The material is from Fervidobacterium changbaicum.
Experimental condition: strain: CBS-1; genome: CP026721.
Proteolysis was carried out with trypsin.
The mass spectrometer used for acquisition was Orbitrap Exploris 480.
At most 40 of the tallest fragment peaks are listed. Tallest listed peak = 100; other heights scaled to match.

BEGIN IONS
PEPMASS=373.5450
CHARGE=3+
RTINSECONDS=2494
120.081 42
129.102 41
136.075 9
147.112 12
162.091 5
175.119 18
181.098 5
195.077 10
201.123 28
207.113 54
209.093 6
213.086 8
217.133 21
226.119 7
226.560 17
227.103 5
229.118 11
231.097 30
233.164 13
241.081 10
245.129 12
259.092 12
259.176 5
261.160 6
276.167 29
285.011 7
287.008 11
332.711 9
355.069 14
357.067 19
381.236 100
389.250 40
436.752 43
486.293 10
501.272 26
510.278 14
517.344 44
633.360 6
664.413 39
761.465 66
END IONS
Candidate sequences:
* VEEPFKITR (prob. 0.99)
PTMs: none | Chemical formula: C51H83N13O15 | Backbone bonds with an ion: 8 of 8 | Neutral mass: 1117.613 Da | Residues the ladder does not order: none
Assignments: 381.236 is y6 2+ | 761.465 is y6 | 517.344 is y4 | 436.752 is y7-H2O 2+ | 120.081 is immonium F | 389.250 is y3 | 664.413 is y5 | 231.097 is internal EE-CO | 276.167 is y2 | 201.123 is a2 | 501.272 is y8-H2O 2+ | 217.133 is internal PF-CO | 175.119 is y1 | 510.278 is y8 2+ | 259.092 is internal EE | 245.129 is internal PF | 229.118 is b2 | 241.081 is internal EE-H2O | 332.711 is y5 2+ | 209.093 is internal EP-H2O | 227.103 is internal EP | 259.176 is y4 2+